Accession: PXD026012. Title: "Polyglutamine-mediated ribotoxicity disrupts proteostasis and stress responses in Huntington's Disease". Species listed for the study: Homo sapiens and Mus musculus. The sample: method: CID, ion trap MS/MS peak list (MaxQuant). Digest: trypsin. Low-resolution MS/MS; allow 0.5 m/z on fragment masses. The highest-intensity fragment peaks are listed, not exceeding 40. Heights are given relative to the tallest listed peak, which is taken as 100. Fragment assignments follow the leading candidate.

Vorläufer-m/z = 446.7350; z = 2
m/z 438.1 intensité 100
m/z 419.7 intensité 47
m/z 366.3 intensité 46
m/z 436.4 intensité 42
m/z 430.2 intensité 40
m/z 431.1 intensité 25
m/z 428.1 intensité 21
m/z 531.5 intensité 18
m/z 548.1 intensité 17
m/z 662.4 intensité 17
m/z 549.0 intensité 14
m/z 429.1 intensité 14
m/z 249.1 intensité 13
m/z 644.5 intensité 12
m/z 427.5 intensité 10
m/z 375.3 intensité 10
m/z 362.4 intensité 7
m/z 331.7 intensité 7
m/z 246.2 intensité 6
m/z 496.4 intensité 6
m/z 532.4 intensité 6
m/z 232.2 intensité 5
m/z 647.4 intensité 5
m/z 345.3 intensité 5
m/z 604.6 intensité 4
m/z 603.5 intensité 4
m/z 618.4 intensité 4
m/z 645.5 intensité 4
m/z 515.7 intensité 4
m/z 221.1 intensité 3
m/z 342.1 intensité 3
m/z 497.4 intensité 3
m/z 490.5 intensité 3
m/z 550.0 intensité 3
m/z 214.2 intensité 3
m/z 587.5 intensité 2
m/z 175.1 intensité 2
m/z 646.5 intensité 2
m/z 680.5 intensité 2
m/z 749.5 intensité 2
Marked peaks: 175.1 (y1) | 221.1 (a2) | 232.2 (b2-NH3) | 246.2 (y2) | 249.1 (b2) | 362.4 (b3) | 438.1 (parent-H2O²⁺) | 531.5 (y5) | 532.4 (y5 M+1) | 548.1 (b5) | 644.5 (y6) | 645.5 (y6 M+1) | 647.4 (b6)
Proposed sequence: Q[Ammonia-loss]HIDAVAR (50%) or M[Oxidation]TLREAR (5%) or another sequence or form (45%)
Another sequence also explains some of the peaks.
Observed mass: 891.455 Da